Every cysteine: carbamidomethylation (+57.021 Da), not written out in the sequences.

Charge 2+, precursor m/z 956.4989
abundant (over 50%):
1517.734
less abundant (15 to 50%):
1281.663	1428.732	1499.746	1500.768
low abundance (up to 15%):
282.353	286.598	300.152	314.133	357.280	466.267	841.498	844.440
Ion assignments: y11 (1281.66) | y12 (1428.73) | y13 (1499.75) | b3 (300.15) | b5-H2O (466.27)
ID: ELGIAFIDYLQLMSGNK (prob. 0.90)
Molecular formula: C87H138N20O26S | Precursor error: +1.1 ppm | Bond coverage: 4 of 16 | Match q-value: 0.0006 | From protein: Replicative DNA helicase DnaB (dnaB, Q9ZJM5) | Taxon: Helicobacter pylori | Observed mass: 1910.983 Da

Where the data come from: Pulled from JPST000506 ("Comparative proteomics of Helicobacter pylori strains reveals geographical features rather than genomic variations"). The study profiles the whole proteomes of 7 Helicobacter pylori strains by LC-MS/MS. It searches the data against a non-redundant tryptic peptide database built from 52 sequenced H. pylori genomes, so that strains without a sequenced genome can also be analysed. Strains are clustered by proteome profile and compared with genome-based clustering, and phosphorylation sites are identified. Protease: trypsin.